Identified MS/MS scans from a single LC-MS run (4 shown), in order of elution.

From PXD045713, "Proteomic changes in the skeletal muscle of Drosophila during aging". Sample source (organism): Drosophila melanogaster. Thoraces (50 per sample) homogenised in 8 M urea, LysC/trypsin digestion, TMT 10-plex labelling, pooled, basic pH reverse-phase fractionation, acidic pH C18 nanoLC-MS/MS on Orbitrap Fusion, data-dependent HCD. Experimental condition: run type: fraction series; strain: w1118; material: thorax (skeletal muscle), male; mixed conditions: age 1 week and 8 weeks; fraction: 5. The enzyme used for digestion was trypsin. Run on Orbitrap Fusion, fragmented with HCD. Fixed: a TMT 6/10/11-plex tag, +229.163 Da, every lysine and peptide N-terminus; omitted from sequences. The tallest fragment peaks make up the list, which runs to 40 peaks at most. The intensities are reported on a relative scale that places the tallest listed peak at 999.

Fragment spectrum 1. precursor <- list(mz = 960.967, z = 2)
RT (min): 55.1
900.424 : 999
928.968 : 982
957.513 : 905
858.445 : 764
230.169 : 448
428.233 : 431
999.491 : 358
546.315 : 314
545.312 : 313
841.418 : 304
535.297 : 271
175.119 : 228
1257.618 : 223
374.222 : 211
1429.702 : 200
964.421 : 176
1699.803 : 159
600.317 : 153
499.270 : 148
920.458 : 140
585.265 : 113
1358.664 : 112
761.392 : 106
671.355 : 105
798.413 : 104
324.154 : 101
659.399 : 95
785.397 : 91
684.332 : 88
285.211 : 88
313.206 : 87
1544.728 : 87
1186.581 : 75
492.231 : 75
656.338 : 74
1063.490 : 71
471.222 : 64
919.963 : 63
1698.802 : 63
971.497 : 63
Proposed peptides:
- M[+15.9949]DATANDVPPEFNVR: almost certain
Mods: oxidation on M1
Observed mass: 1919.919 Da
Order taken from the database: T4-A5, N6-D7, P10-E11, F12-V14
Explained peaks:
mz,ion
900.424,b7-CH4SO
928.968,p-CH4SO++
957.513,y8
858.445,y7
230.169,whole tag
428.233,b2-CH4SO
999.491,b8-CH4SO
841.418,y7-NH3
535.297,y4
175.119,y1
1429.702,y13
964.421,b7
600.317,b4-CH4SO
499.270,b3-CH4SO
585.265,internal PPEFN
1358.664,y12
761.392,y6
671.355,b5-CH4SO
324.154,internal PPE
785.397,b6-CH4SO
684.332,internal PPEFNV
1544.728,y14
1186.581,y10
492.231,b2
1063.490,b8
471.222,internal PPEF

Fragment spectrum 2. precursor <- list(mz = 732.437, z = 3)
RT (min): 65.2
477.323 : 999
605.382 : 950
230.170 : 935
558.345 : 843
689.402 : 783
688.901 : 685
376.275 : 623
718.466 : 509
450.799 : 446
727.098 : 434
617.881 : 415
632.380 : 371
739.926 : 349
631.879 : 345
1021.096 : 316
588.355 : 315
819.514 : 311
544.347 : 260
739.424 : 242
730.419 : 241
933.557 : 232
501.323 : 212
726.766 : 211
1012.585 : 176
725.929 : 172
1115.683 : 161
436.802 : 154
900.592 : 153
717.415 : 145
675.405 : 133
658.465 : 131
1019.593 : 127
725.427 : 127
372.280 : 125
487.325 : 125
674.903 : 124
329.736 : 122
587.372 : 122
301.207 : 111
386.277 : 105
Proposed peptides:
- AKLETNFNTLQTK: almost certain
Mods: only the fixed ones
Protein: Alpha-actinin, sarcomeric (Actn, P18091)
Observed mass: 2194.289 Da
Order taken from the database: none
Explained peaks:
mz,ion
477.323,y2
605.382,y3
230.170,whole tag
558.345,b6++
689.402,b8++ isotope
688.901,b8++
376.275,y1
718.466,y4
450.799,b4++
727.098,p-NH3+++ isotope
632.380,b7++ isotope
739.926,b9++ isotope
631.879,b7++
588.355,y3-NH3
819.514,y5
739.424,b9++
730.419,b9-H2O++
933.557,y6
501.323,b5++
726.766,p-NH3+++
1115.683,b6
900.592,b4
658.465,b2
329.736,b2++
587.372,y3-H2O
301.207,b1
386.277,b3++

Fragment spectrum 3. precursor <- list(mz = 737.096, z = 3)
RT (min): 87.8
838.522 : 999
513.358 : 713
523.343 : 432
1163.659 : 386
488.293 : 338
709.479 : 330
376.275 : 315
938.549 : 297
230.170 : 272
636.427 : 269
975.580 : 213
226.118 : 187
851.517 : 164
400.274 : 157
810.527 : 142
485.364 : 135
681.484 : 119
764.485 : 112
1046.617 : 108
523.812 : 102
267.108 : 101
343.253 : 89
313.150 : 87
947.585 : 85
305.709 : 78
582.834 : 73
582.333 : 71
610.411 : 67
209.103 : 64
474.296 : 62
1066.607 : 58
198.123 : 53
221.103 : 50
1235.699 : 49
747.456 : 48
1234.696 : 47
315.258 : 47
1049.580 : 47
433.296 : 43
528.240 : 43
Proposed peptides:
- LGLPVEHAPQSSQLFK: almost certain
Mods: only the fixed ones
Protein: Protein stoned-B (stnB, Q24212)
Observed mass: 2208.266 Da
Order taken from the database: none
Explained peaks:
mz,ion
838.522,b6
513.358,b3
523.343,y2
1163.659,y8
488.293,b7++
709.479,b5
376.275,y1
938.549,y6
230.170,whole tag
636.427,y3
975.580,b7
226.118,internal PQ
851.517,y5
400.274,b2
810.527,a6
485.364,a3
681.484,a5
764.485,y4
1046.617,b8
523.812,b8++
267.108,internal EH
343.253,b1
313.150,internal PQS
947.585,a7
582.834,y8++ isotope
582.333,y8++
610.411,b4
209.103,internal HA
1066.607,y7
198.123,internal PQ-CO
1235.699,y9 isotope
747.456,y4-NH3
1234.696,y9
315.258,a1
1049.580,y7-NH3
528.240,internal PQSSQ

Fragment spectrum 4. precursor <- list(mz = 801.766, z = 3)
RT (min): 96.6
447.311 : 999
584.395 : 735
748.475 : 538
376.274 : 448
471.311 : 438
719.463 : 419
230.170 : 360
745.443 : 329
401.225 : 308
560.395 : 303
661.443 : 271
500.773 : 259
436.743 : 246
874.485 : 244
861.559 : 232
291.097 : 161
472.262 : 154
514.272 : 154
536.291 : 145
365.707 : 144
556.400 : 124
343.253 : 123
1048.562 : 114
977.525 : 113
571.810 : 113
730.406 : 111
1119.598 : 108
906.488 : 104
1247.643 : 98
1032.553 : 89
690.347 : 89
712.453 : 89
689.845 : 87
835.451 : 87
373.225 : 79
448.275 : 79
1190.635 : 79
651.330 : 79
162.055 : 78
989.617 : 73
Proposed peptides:
- AFPANAAAGAAAAAAAAAIHPNAGR: highly likely
Mods: only the fixed ones
Protein: RNA-binding protein 9, isoform J (Rbp9, M9PBZ2)
Observed mass: 2402.276 Da
Order taken from the database: A1-F2, P3-N5, A6-A12, A18-I19, P21-R25
Explained peaks:
mz,ion
230.170,whole tag
514.272,y5
1048.562,y11
977.525,y10
730.406,b5
1119.598,y12
906.488,y9
835.451,y8
448.275,b2
1190.635,y13
651.330,y6